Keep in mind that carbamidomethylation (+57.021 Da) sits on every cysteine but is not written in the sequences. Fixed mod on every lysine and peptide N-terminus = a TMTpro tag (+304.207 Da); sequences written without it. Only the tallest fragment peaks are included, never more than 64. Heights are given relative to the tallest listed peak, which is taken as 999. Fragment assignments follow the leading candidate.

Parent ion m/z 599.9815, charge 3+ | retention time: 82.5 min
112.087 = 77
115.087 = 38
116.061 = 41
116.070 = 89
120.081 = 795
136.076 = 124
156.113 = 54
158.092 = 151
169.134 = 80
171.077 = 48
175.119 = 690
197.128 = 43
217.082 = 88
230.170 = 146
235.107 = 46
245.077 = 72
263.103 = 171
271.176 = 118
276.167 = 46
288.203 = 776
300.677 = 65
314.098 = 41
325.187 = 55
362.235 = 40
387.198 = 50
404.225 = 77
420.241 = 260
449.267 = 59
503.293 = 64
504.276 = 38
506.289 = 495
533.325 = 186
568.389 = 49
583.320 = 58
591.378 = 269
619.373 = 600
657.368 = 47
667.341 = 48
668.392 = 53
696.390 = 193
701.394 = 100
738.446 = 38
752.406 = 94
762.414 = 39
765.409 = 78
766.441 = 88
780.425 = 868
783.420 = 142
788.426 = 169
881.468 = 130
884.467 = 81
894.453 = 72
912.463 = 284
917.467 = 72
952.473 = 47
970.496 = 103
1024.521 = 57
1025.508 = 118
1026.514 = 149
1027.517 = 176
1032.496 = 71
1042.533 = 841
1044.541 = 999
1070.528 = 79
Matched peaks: 175.119 y1 +R, 276.167 y2 +T, 404.225 y3 +Q, 503.293 y4 +V, 300.677 y5(2+) +P, 701.394 y6 +T, 788.426 y7 +S, 917.467 y8 +E, 1032.496 y9 +D, 362.235 b1 +G, 449.267 b2 +S, 506.289 b3 +G, 619.373 b4 +I, 766.441 b5 +F, 881.468 b6 +D, 158.092 y1-NH3, 387.198 y3-NH3, 583.320 y5-NH3, 591.378 a4, 738.446 a5, 325.187 int(PVQ), 112.087 imm. R-NH3, 120.081 imm. F
Best match: GSGIFDESTPVQTR (99%)
PTMs: only the fixed ones | Elemental formula: C71[13C]7H125N19[15N]2O27 | Calculated monoisotopic mass: 1796.9229 Da | Matched intensity: 38% | Backbone bonds with an ion: 13 of 13 | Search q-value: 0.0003 | From protein: Jupiter microtubule associated homolog 2 (JPT2, Q9H910) | Residues: 68-81 | Protein's organism: Homo sapiens | Neutral mass: 1796.923 Da
Another precursor seems to contribute: DLYSELR [z=2] - 288.203 y2, 504.276 y4, 533.325 b2, 667.341 y5, 696.390 b3, 780.425 y6, 783.420 b4, 912.463 b5

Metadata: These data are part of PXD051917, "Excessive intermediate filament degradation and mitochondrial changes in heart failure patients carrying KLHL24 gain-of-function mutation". Species of origin: Homo sapiens. The proteins were cleaved with trypsin. Acquisition: HCD on Orbitrap Exploris 480.